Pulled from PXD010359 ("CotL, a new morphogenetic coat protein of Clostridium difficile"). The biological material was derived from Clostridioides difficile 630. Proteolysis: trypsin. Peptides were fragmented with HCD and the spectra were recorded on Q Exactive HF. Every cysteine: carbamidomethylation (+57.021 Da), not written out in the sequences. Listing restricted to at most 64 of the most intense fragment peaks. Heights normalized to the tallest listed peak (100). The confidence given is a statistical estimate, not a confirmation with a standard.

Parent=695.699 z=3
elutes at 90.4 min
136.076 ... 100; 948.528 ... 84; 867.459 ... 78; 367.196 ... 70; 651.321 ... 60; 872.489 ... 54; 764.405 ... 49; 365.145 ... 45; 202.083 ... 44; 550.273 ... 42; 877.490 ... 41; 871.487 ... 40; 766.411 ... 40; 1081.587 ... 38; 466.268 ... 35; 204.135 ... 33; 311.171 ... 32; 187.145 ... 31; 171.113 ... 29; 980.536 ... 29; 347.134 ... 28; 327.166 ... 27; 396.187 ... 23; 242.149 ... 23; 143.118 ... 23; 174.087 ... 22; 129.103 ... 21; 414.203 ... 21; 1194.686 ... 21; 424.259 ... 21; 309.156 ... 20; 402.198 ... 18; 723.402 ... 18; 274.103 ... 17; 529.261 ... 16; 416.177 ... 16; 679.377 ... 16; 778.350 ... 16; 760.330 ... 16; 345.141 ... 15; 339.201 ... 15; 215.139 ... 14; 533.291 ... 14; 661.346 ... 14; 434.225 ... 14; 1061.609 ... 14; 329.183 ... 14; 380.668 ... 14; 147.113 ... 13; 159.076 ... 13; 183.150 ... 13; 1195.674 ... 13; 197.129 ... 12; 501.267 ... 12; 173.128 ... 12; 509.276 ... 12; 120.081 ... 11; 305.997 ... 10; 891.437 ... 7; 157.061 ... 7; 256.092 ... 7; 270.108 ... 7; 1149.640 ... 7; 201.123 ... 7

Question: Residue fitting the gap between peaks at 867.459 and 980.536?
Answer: The distance between the peaks is 113.077, which fits the residue mass of leucine or isoleucine (L/I), 113.084.

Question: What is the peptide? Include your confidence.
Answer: NSYPTQSILTITSNVVYGK, probability 99%

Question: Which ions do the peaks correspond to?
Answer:
- 147.113: y1
- 204.135: y2
- 367.196: y3
- 466.268: y4
- 679.377: y6
- 766.411: y7
- 867.459: y8
- 434.225: y8++
- 980.536: y9
- 1081.587: y10
- 1194.686: y11
- 202.083: b2
- 365.145: b3
- 778.350: b7
- 891.437: b8
- 129.103: y1-H2O
- 347.134: b3-H2O
- 760.330: b7-H2O
- 174.087: a2
- 173.128: int(SI-CO)
- 187.145: int(LT-CO)
- 197.129: int(LT-H2O)
- 201.123: int(SI)
- 215.139: int(LT)
- 309.156: int(PTQ-H2O)
- 311.171: int(QSI-H2O)
- 327.166: int(PTQ)
- 329.183: int(QSI)
- 402.198: int(TSNV)
- 136.076: Imm-Y
Probably mixed in: ASDAAIIVIDATAPIQVGTEK (3+), giving b2 159.076, b3 274.103, b4 345.141, b5 416.177, b6 529.261, y5 533.291, y8 871.487